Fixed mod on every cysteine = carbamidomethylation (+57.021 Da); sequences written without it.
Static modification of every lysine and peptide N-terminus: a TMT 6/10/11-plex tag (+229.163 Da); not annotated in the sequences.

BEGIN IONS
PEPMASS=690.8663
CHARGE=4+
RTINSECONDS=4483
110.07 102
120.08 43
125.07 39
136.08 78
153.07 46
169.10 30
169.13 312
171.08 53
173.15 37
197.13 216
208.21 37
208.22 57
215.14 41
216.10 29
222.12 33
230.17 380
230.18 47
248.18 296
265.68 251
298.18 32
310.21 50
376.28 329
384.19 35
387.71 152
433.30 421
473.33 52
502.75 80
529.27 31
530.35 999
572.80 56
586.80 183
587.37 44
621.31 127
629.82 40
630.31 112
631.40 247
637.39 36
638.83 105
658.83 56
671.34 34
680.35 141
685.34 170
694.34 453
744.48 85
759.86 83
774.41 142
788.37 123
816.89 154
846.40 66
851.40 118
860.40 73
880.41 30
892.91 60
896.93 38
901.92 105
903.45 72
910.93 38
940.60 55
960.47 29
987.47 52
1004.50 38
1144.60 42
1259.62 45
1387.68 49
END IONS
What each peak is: [(530.35, "y(3)"), (694.34, "b(10)²⁺"), (433.30, "y(2)"), (230.17, "whole tag"), (376.28, "y(1)"), (169.13, "internal PV-CO"), (265.68, "y(3)²⁺"), (631.40, "y(4)"), (197.13, "internal PV"), (586.80, "b(8)²⁺"), (685.34, "b(10)-H2O²⁺"), (816.89, "b(13)²⁺"), (387.71, "b(4)²⁺"), (774.41, "b(4)"), (621.31, "b(9)-H2O²⁺"), (788.37, "b(12)²⁺"), (851.40, "b(14)-H2O²⁺"), (630.31, "b(9)²⁺"), (901.92, "b(15)-H2O²⁺"), (744.48, "y(5)"), (759.86, "b(11)²⁺"), (502.75, "b(6)²⁺"), (860.40, "b(14)²⁺"), (903.45, "b(5)"), (940.60, "y(7)"), (987.47, "b(6)-NH3"), (310.21, "internal PVL"), (1387.68, "b(10)"), (1259.62, "b(9)"), (215.14, "internal LT"), (910.93, "b(15)²⁺"), (1004.50, "b(6)"), (384.19, "internal PASQ"), (298.18, "internal TPV"), (169.10, "internal PA"), (216.10, "internal SQ")]
Plausible peptides:
1. SRWDETPASQMGGSTPVLTPGK: 99%
Elemental formula: C114[13C]8H196N30[15N]2O38S
Share of listed intensity explained: 77%
Bonds covered: 16 of 21

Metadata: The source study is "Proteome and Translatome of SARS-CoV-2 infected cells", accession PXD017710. The sample was obtained from Homo sapiens. Sample conditions: run type: fraction series; material: cells; fraction: 6. The protein sample was treated with trypsin for digestion. Recorded with HCD fragmentation (instrument: Q Exactive HF).